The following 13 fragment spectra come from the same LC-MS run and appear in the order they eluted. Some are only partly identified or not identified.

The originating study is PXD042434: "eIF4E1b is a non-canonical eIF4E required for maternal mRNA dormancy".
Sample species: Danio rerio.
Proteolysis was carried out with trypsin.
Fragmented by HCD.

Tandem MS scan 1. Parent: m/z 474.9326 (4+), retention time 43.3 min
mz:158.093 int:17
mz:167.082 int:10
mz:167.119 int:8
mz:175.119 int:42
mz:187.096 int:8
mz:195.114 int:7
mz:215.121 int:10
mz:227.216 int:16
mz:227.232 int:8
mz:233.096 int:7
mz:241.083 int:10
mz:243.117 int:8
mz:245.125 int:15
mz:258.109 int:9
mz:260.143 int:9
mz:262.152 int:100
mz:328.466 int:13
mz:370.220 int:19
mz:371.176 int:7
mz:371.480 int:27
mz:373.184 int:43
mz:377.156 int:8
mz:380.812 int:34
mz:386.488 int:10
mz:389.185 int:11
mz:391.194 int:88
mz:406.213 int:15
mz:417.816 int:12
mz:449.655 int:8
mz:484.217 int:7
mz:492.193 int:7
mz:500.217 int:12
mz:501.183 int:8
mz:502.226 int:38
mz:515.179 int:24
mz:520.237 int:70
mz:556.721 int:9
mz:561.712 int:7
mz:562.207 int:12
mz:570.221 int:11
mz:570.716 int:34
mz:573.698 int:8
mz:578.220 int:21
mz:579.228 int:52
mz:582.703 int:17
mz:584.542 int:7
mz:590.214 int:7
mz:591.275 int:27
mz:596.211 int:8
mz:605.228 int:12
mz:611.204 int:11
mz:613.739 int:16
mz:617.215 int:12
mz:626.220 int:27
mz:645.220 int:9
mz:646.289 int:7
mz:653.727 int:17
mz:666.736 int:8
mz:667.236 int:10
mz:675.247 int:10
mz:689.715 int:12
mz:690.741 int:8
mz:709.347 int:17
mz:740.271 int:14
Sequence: KMEQESGSLEC[Methylthio]AEESR with a calcium ion in place of two protons (+37.947 Da); the site is not settled (uncertain, 40%)
Peak assignments: 158.093 y1-NH3, 175.119 y1, 187.096 y3-H2O++, 243.117 b2-NH3, 245.125 y2-NH3, 258.109 internal EQ, 260.143 b2, 262.152 y2, 371.176 b3-H2O, 373.184 y3-H2O, 389.185 b3, 391.194 y3, 500.217 b4-NH3, 502.226 y4-H2O, 520.237 y4, 570.221 b10-H2O++, 570.716 b10-NH3++, 573.698 y10-H2O++, 579.228 b10++, 582.703 y10++, 591.275 y5, 617.215 y11-H2O++, 626.220 y11++, 646.289 b5, 653.727 b11++, 690.741 y12++, 740.271 y6

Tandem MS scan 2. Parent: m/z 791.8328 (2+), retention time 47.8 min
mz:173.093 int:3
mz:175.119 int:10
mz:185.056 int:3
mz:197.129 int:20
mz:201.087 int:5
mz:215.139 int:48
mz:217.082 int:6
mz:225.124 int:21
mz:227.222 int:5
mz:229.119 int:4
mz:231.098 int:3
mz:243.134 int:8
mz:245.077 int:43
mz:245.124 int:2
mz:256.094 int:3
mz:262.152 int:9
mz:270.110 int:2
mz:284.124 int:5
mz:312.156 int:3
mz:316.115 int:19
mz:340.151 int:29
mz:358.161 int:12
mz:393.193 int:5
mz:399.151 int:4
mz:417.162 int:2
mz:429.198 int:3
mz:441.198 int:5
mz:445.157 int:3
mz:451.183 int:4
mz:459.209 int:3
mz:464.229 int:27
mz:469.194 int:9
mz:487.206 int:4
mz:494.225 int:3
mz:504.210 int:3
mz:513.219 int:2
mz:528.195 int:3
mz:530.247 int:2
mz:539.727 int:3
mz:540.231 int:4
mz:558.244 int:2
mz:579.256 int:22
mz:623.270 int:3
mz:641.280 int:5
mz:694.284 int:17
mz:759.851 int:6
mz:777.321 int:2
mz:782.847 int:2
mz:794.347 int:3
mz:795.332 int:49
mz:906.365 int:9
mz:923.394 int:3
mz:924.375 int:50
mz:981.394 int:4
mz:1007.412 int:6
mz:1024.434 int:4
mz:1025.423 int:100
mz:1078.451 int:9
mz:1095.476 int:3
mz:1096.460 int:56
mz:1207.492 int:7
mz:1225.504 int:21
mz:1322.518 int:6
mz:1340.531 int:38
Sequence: ELDEATETN[Deamidated]DAMSR (secure, 99%)
Elemental formula: C61H99N17O30S
Calculated mass: 1581.6464 Da
Cleavages seen: 12 of 13
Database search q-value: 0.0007
Protein: Myosin-11a isoform X1 (myh11a, A0A8M9QFE6)
Stretches of unproven order: E1-L2
Peak assignments: 173.093 internal AT, 175.119 y1, 201.087 internal EA, 215.139 a2, 217.082 internal TN[Deamidated], 225.124 b2-H2O, 229.119 internal LD, 231.098 internal TE, 243.134 b2, 245.077 internal DE, 245.124 y2-NH3, 262.152 y2, 316.115 internal DEA, 340.151 b3-H2O, 358.161 b3, 393.193 y3, 417.162 internal DEAT, 429.198 internal LDEA, 459.209 a4, 464.229 y4, 469.194 b4-H2O, 487.206 b4, 504.210 y9-H2O++, 513.219 y9++, 530.247 a5, 539.727 y10-H2O++, 540.231 b5-H2O, 558.244 b5, 579.256 y5, 641.280 b6-H2O, 694.284 y6, 777.321 y7-H2O, 795.332 y7, 906.365 y8-H2O, 924.375 y8, 1007.412 y9-H2O, 1025.423 y9, 1078.451 y10-H2O, 1096.460 y10, 1207.492 y11-H2O, 1225.504 y11, 1322.518 y12-H2O, 1340.531 y12

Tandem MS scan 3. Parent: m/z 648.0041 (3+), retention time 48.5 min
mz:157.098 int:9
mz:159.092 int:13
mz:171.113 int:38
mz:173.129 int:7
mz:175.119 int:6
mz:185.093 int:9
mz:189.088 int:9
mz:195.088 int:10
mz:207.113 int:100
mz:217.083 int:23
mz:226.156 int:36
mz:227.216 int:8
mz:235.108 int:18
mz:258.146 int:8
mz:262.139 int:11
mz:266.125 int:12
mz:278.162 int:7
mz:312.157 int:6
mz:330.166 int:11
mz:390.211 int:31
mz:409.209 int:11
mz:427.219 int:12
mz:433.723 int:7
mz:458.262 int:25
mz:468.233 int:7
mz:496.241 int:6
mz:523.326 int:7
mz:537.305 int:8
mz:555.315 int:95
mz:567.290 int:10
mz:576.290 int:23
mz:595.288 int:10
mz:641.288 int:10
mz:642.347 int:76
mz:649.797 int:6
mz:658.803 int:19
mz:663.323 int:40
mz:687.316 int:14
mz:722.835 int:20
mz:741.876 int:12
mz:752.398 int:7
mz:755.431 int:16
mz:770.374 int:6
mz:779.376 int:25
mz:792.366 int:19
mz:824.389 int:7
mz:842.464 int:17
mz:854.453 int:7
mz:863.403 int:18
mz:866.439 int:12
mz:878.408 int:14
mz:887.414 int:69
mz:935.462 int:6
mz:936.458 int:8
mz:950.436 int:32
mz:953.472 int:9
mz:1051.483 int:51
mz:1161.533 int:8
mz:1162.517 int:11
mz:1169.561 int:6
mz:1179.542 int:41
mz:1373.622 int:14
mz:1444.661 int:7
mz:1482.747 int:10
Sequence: AYPKPTVN[Deamidated]NNSISPPVDK (outside chance, 35%); AYPKPTVNN[Deamidated]NSISPPVDK (outside chance, 30%); AYPKPTVNNN[Deamidated]SISPPVDK (outside chance, 25%)
Protein: Eukaryotic translation initiation factor 4E-binding protein 1 (eif4ebp1, Q6PFS8)
Peak assignments (top candidate): 207.113 a2, 235.108 b2, 262.139 y2, 278.162 y5++, 312.157 internal PVD, 409.209 internal PPVD, 458.262 y4, 523.326 internal PKPTV, 537.305 y5-H2O, 555.315 y5, 641.288 internal PTVN[Deamidated]NN, 642.347 y6, 741.876 y14++, 755.431 y7, 842.464 y8, 854.453 y16++, 1169.561 b11-H2O, 1482.747 y14

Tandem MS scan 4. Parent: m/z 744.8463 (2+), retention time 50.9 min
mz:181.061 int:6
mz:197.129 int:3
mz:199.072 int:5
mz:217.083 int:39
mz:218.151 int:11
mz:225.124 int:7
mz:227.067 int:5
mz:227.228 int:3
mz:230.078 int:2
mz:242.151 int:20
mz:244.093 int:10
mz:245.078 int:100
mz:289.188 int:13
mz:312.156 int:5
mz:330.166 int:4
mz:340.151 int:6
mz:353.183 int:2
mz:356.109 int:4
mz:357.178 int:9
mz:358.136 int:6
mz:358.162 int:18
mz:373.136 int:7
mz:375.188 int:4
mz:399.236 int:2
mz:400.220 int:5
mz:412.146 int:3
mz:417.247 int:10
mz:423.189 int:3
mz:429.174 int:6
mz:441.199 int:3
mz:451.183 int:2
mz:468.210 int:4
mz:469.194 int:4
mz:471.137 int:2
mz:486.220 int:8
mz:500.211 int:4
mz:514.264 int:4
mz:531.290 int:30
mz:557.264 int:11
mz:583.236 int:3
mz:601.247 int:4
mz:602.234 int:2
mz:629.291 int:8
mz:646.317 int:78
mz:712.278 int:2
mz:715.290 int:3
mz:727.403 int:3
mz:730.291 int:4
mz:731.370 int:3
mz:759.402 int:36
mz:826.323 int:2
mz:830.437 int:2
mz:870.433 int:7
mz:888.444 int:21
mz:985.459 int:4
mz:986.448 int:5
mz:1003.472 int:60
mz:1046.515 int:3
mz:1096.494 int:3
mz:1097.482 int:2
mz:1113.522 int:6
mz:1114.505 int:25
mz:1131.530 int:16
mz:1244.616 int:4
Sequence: DELQDEIN[Deamidated]NQAAK (secure, 98%)
Elemental formula: C60H97N17O27
Calculated mass: 1487.6740 Da
Cleavages seen: 10 of 12
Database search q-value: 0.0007
Protein: Myosin-9 isoform X1 (myh9b, A0AC58J082)
Stretches of unproven order: D1-E2, A12-K13
Peak assignments: 217.083 a2, 218.151 y2, 227.067 b2-H2O, 230.078 internal N[Deamidated]N, 242.151 internal LQ, 244.093 internal QD, 245.078 b2, 289.188 y3, 330.166 a3, 340.151 b3-H2O, 357.178 internal LQD, 358.136 internal N[Deamidated]NQ, 358.162 b3, 373.136 internal QDE, 399.236 y4-H2O, 400.220 y4-NH3, 417.247 y4, 429.174 internal N[Deamidated]NQA, 468.210 b4-H2O, 469.194 b4-NH3, 486.220 b4, 514.264 y5-NH3, 531.290 y5, 557.264 y10-H2O++, 583.236 b5-H2O, 601.247 b5, 629.291 y6-NH3, 646.317 y6, 712.278 b6-H2O, 730.291 b6, 759.402 y7, 870.433 y8-H2O, 888.444 y8, 985.459 y9-H2O, 986.448 y9-NH3, 1003.472 y9, 1113.522 y10-H2O, 1114.505 y10-NH3, 1131.530 y10, 1244.616 y11

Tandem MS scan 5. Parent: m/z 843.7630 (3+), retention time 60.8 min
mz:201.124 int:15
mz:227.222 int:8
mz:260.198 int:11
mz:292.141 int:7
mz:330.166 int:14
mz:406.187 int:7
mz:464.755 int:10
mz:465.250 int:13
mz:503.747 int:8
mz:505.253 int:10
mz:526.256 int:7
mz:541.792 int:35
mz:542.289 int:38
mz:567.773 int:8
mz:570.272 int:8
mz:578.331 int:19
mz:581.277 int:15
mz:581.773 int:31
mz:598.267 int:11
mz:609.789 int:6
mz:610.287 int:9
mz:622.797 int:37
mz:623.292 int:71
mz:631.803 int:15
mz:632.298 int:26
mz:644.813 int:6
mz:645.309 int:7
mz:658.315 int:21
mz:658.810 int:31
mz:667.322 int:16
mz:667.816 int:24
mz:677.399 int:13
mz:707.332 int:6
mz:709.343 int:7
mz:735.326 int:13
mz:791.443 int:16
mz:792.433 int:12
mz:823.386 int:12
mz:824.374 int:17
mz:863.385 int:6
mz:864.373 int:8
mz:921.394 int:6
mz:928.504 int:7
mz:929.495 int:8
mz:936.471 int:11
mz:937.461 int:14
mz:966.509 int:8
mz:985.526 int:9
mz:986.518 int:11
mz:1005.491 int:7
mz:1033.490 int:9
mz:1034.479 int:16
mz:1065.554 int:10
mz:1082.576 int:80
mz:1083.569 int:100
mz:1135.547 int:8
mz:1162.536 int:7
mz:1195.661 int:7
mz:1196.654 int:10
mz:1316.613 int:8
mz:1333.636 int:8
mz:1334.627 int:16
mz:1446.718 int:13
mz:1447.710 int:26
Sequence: SIEMHHQ[Deamidated]GLQTALPGHNVGFNIK (favoured, 80%); SIEMHHQGLQ[Deamidated]TALPGHNVGFNIK (outside chance, 15%)
Protein: Elongation factor 1-alpha (eef1a1l3, Q7ZWA1)
Peak assignments (top candidate): 201.124 b2, 260.198 y2, 292.141 internal PGH, 330.166 b3, 406.187 internal PGHN, 464.755 y8++, 505.253 internal PGHNV, 541.792 y10++, 542.289 y10++ isotope, 570.272 a5, 578.331 y5, 581.773 b10++, 598.267 b5, 623.292 b11-H2O++, 632.298 b11++, 658.810 b12-H2O++, 667.816 b12++, 677.399 y6, 707.332 a6, 735.326 b6, 791.443 y7, 864.373 b7, 921.394 b8, 928.504 y8, 966.509 y18++, 985.526 y9, 1034.479 b9, 1065.554 y10-NH3, 1082.576 y10, 1135.547 b21++, 1162.536 b10, 1195.661 y11, 1316.613 b12-H2O, 1334.627 b12, 1447.710 b13

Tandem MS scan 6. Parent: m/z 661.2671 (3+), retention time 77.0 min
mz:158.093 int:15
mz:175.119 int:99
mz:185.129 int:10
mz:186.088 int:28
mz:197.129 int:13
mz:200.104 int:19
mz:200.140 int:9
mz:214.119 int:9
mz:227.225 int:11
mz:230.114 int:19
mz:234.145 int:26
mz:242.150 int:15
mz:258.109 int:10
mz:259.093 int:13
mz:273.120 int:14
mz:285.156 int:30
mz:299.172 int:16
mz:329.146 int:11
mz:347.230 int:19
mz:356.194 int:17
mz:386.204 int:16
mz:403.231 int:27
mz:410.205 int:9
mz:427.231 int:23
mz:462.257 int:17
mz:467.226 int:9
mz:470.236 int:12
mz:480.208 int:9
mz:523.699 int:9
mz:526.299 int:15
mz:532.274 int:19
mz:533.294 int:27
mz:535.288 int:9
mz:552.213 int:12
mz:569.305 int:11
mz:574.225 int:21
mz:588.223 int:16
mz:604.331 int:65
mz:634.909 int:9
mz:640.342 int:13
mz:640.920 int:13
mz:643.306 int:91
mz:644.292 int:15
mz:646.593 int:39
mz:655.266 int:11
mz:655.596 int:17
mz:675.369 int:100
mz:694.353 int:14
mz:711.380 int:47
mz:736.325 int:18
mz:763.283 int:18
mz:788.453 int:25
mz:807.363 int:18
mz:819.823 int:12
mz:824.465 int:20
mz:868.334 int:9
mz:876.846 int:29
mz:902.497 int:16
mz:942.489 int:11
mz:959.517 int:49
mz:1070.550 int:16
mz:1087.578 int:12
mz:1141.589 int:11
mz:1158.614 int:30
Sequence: TQNIYEMQEAGAQGVC[Methylthio]R + a calcium ion in place of two protons (+37.947 Da) (site open) (uncertain, 40%)
Peak assignments: 158.093 y1-NH3, 175.119 y1, 230.114 b2, 480.208 y4, 655.266 precursor-H2O+++, 655.596 precursor-NH3+++, 736.325 y7, 763.283 y13++, 807.363 y8, 819.823 y14++, 868.334 y15-NH3++, 876.846 y15++

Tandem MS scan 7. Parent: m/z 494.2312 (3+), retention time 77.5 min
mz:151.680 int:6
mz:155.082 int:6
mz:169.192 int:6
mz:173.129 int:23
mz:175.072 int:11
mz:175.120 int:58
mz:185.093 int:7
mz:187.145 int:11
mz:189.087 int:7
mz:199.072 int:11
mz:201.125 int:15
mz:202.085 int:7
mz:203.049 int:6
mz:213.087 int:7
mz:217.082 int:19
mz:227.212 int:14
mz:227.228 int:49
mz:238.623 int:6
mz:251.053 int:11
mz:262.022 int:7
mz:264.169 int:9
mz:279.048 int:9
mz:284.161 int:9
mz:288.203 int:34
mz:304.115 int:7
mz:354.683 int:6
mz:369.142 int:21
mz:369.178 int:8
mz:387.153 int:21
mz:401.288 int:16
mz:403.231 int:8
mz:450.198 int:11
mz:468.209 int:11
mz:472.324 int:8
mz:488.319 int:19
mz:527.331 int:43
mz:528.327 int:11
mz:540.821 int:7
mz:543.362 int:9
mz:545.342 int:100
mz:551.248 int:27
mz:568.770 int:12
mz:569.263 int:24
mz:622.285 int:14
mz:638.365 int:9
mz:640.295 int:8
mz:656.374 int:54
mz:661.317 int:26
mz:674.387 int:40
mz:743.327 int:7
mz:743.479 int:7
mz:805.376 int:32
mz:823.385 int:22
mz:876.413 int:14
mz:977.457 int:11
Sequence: unknown

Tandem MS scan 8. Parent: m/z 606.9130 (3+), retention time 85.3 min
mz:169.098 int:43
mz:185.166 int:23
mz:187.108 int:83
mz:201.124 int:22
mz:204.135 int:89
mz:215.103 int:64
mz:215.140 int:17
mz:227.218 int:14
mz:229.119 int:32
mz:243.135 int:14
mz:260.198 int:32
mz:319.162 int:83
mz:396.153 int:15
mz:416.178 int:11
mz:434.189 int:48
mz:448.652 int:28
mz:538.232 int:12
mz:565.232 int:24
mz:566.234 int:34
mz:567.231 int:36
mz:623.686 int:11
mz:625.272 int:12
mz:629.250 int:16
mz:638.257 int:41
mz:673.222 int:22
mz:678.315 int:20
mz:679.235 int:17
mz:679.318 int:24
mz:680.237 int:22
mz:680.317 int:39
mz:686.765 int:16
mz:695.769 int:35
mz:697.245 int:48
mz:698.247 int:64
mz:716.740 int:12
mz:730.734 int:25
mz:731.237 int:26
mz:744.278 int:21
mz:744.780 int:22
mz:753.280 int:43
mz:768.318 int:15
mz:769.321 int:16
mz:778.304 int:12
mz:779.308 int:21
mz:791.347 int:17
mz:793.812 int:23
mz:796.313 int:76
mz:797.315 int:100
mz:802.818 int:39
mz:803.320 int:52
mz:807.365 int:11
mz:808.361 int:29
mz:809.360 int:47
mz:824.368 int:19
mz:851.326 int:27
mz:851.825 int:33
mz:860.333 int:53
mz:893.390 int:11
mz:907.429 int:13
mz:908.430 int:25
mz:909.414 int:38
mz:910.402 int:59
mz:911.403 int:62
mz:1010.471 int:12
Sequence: VDVDDAQDVAQSC[Methylthio]EIK with a calcium ion in place of two protons (+37.947 Da); the site is not settled (uncertain, 40%)
Peak assignments: 187.108 a2, 215.103 b2, 260.198 y2, 625.272 y5, 629.250 y11-H2O++, 638.257 y11++, 686.765 y12-H2O++, 695.769 y12++, 744.278 y13-H2O++, 744.780 y13-H2O++ isotope, 753.280 y13++, 793.812 y14-H2O++, 802.818 y14++, 803.320 y14++ isotope, 824.368 y7, 851.326 y15-H2O++, 851.825 y15-NH3++, 860.333 y15++

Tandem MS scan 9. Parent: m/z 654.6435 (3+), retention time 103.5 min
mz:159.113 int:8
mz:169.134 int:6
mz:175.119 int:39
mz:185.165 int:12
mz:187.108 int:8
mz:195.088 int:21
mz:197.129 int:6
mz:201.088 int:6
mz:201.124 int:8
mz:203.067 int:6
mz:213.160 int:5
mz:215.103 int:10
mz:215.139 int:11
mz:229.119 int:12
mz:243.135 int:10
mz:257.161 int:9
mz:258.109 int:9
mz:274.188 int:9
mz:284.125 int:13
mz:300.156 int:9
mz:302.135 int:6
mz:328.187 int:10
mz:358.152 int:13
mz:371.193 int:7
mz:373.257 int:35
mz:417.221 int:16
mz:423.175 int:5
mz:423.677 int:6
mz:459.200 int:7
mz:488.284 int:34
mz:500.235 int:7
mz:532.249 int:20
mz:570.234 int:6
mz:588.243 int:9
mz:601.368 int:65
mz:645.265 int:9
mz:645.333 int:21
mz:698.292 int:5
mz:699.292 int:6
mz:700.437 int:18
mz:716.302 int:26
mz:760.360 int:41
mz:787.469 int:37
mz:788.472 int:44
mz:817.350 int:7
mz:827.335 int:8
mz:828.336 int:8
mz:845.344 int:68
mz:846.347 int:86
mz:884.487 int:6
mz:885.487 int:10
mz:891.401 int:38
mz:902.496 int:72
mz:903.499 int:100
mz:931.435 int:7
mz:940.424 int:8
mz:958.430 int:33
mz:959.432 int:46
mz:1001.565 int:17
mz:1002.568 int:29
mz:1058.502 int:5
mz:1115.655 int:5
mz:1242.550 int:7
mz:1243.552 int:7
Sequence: LQ[Deamidated]QELEDTLMDLDNQR (probable, 95%)
Elemental formula: C80H132N22O33S
Calculated mass: 1960.9048 Da
Cleavages seen: 10 of 15
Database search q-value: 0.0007
Protein: Myosin-11a isoform X1 (myh11a, A0A8M9QFE6)
Stretches of unproven order: L1-Q2, L5-T8, N14-Q15
Peak assignments: 175.119 y1, 215.139 a2, 243.135 b2, 371.193 b3, 417.221 y3, 500.235 b4, 532.249 y4, 645.333 y5, 760.360 y6, 891.401 y7, 940.424 b8-H2O, 958.430 b8

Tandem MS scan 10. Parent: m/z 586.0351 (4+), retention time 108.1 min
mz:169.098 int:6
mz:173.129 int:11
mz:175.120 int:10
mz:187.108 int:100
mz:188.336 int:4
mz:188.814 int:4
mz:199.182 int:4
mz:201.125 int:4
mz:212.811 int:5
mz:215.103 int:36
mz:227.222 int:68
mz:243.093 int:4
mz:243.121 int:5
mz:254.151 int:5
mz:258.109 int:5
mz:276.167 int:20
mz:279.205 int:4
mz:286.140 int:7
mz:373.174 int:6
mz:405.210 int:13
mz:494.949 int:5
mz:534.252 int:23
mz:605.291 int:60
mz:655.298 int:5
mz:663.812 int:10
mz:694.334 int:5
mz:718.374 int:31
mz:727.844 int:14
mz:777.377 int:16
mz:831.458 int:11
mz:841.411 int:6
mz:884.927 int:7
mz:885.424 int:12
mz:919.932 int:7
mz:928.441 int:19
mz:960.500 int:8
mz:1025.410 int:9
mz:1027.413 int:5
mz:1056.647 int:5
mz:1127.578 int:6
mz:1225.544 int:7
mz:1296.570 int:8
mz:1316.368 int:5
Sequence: DVASLSSQVQDTQELLAEETR and a sodium ion in place of a proton (+21.982 Da), position not fixed by the fragments (probable, 90%)
Protein: Myosin-11a isoform X1 (myh11a, A0A8M9QFE6)
Peak assignments: 173.129 internal SL-CO, 175.120 y1, 187.108 a2, 201.125 internal SL, 215.103 b2, 258.109 internal QE, 276.167 y2, 286.140 b3, 373.174 b4, 405.210 y3, 534.252 y4, 605.291 y5, 655.298 y11-NH3++, 663.812 y11++, 718.374 y6, 727.844 y12++, 777.377 y13++, 831.458 y7, 841.411 y14++, 884.927 y15++, 885.424 y15++ isotope, 919.932 y16-NH3++, 928.441 y16++, 960.500 y8

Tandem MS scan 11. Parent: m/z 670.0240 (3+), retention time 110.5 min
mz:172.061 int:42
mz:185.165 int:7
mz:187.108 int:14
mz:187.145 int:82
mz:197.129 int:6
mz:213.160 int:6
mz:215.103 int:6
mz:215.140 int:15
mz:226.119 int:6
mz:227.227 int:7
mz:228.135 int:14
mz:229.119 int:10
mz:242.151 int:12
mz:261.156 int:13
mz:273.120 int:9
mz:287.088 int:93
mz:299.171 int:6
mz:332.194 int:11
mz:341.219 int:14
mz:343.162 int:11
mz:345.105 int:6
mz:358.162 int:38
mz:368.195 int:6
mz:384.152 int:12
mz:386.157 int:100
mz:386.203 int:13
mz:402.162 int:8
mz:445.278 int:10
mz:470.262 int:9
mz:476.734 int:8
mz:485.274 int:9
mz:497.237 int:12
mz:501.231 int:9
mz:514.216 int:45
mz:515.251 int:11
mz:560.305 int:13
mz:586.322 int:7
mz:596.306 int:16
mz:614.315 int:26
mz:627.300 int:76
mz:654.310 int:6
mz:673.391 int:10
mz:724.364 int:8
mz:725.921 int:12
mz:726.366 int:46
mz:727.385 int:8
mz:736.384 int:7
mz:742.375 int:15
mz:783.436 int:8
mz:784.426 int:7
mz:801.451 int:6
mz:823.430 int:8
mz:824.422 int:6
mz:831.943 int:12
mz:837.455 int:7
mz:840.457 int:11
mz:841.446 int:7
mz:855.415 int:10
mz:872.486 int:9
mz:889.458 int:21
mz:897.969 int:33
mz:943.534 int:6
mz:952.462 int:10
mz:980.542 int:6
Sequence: KLELDLSELAAQIDLANK, carrying an aluminium ion in place of three protons (+23.958 Da) at an undetermined site (uncertain, 40%)
Peak assignments: 261.156 y2, 332.194 y3, 445.278 y4, 476.734 b8++, 560.305 y5, 673.391 y6, 736.384 b6, 783.436 y7-H2O, 784.426 y7-NH3, 801.451 y7, 872.486 y8, 952.462 b8

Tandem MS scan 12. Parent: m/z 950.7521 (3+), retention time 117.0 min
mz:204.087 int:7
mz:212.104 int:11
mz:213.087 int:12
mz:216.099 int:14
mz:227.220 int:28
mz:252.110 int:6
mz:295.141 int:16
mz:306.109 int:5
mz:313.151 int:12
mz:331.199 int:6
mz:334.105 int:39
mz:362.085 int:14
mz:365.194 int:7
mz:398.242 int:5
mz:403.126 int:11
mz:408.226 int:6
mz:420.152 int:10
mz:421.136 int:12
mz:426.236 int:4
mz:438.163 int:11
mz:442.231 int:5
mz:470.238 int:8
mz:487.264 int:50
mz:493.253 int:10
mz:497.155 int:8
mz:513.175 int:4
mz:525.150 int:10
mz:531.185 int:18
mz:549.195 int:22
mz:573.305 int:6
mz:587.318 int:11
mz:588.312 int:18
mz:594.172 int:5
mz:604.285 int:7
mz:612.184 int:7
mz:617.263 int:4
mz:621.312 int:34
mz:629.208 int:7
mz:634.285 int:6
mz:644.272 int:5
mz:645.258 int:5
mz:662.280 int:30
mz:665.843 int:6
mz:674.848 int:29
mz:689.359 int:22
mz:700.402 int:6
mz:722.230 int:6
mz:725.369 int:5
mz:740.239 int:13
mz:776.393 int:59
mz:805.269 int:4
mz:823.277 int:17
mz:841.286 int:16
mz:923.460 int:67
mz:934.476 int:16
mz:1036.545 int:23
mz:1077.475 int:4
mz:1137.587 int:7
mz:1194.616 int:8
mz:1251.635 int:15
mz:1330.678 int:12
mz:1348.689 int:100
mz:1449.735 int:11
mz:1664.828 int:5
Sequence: DW[+31.9898]SQLPDC[+45.9877]YSQTPGGTLFSTTPGGTR (uncertain, 40%)
Peak assignments: 212.104 internal PGG, 213.087 internal PD, 216.099 internal SQ, 306.109 a2, 313.151 internal TPGG, 334.105 b2, 362.085 internal PDC[+45.9877], 403.126 b3-H2O, 421.136 b3, 426.236 internal SQLP, 470.238 y5-NH3, 487.264 y5, 525.150 internal PDC[+45.9877]Y, 531.185 b4-H2O, 549.195 b4, 573.305 internal PGGTLF, 588.312 y6, 612.184 internal PDC[+45.9877]YS, 634.285 a5, 644.272 b5-H2O, 645.258 b5-NH3, 662.280 b5, 665.843 y14-H2O++, 674.848 y14++, 689.359 y7, 725.369 y15++, 740.239 internal PDC[+45.9877]YSQ, 776.393 y8, 923.460 y9, 1036.545 y10, 1137.587 y11, 1194.616 y12, 1251.635 y13, 1330.678 y14-H2O, 1348.689 y14, 1449.735 y15, 1664.828 y17

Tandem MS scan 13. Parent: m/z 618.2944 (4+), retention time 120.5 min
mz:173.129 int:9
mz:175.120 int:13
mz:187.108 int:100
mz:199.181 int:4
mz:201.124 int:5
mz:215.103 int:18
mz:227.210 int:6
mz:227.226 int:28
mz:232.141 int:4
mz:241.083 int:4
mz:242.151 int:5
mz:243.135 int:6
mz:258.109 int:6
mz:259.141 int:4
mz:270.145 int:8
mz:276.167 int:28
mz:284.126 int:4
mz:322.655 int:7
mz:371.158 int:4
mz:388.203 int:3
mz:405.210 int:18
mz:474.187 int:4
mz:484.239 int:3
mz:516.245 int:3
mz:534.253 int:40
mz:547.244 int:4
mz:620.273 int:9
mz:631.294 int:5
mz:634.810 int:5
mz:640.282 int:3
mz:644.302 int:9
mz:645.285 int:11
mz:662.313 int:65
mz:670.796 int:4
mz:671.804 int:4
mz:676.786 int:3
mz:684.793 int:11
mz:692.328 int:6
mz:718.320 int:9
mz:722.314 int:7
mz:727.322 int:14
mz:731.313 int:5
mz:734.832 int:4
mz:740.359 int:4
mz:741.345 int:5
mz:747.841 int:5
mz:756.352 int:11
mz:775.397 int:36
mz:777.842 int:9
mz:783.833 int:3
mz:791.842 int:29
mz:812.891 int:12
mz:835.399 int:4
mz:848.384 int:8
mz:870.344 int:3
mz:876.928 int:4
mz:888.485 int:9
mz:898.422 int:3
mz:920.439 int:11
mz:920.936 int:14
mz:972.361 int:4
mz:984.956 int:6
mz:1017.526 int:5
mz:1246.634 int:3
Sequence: DVSSLESQLQDTQELLQEETR and a sodium ion in place of a proton (+21.982 Da), position not fixed by the fragments (probable, 90%)
Protein: Myosin-10 isoform X1 (myh10, A0A8M3BA62)
Peak assignments: 173.129 internal SL-CO, 175.120 y1, 187.108 a2, 201.124 internal SL, 215.103 b2, 242.151 internal QL, 243.135 internal LE, 258.109 internal QE, 259.141 y2-NH3, 276.167 y2, 284.126 b3-H2O, 322.655 y5-H2O++, 371.158 b4-H2O, 388.203 y6++, 405.210 y3, 484.239 b5-H2O, 516.245 y4-H2O, 534.253 y4, 631.294 b6, 644.302 y5-H2O, 645.285 y5-NH3, 662.313 y5, 692.328 y11++, 718.320 b7, 747.841 y12-NH3++, 756.352 y12++, 775.397 y6, 812.891 y13++, 876.928 y14++, 888.485 y7, 920.439 y15++, 920.936 y15++ isotope, 984.956 y16++, 1017.526 y8, 1246.634 y10